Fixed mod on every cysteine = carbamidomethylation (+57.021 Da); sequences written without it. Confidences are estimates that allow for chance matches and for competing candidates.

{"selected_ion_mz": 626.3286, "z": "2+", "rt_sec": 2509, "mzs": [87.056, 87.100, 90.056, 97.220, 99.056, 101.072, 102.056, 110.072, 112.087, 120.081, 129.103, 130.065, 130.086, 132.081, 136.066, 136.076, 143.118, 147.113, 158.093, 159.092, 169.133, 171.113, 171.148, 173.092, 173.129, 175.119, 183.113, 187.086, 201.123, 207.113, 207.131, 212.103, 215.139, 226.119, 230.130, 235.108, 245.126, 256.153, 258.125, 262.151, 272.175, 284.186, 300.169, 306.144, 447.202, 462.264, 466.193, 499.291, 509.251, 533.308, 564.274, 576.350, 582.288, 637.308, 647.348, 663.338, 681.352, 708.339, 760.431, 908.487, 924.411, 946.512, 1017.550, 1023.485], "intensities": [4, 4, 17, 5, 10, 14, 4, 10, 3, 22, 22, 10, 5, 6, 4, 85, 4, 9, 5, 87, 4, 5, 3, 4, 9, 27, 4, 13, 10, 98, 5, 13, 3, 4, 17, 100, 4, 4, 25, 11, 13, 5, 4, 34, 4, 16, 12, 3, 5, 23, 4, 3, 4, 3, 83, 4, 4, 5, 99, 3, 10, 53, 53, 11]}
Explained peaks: 87.056 is immonium N, 112.087 is immonium R-NH3, 136.076 is immonium Y, 158.093 is y1-NH3, 159.092 is immonium W, 173.129 is SI-CO internal, 175.119 is y1, 183.113 is SI-H2O internal, 201.123 is SI internal, 207.113 is a2, 230.130 is AW-CO internal, 235.108 is b2, 245.126 is y2-NH3, 258.125 is AW internal, 262.151 is y2, 272.175 is WL-CO internal, 300.169 is WL internal, 306.144 is b3, 462.264 is y4, 533.308 is y5, 647.348 is y6, 760.431 is y7, 946.512 is y8, 1017.550 is y9
Shortlist:
  AYAWLNASISR - confident, 99%
Modifications: none
Calculated monoisotopic mass: 1250.6408 Da
Error: +1.5 ppm
Matched intensity: 75%
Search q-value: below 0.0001
Source protein: Transporter, outer membrane receptor (OMR) family (MXAN_4365, Q1D485)
Organism: Myxococcus xanthus
Order taken from the database: A1-Y2, S8-I9

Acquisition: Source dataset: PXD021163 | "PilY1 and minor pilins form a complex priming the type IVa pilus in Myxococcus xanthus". The sample material stems from Myxococcus xanthus DK 1622. Sample details: strain: DK1622 derivative. Enzyme used for proteolysis: trypsin. Spectra were acquired on Q Exactive.